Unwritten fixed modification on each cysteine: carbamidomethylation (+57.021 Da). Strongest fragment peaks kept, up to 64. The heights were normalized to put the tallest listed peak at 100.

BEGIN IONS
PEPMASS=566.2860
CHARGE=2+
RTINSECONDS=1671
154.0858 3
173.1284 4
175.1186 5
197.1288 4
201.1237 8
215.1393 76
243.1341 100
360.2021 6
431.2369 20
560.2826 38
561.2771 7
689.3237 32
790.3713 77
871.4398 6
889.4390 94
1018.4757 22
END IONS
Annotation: y1 (175.12) | y3 (360.20) | y4 (431.24) | y5 (560.28) | y6 (689.32) | y7 (790.37) | y8 (889.44) | y9 (1018.48) | b2 (243.13) | a2 (215.14) | VT-CO internal (173.13) | VT internal (201.12) | y5 M+1 (561.28)
Possible sequences: {"IEVTEEANAR": "near certain"}
Mods: none | Chemical formula: C46H78N14O19 | Observed mass: 1130.557 Da | Order not shown by the fragments: N8-A9

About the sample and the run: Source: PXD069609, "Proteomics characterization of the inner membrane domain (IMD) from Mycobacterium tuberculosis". The sample comes from Mycobacterium tuberculosis TBR27. Experimental condition: material: inner membrane domain fraction; medium: Middlebrook 7H9 with OADC. The peptides come from proteins digested with trypsin. The mass spectrometer used for acquisition was Q Exactive.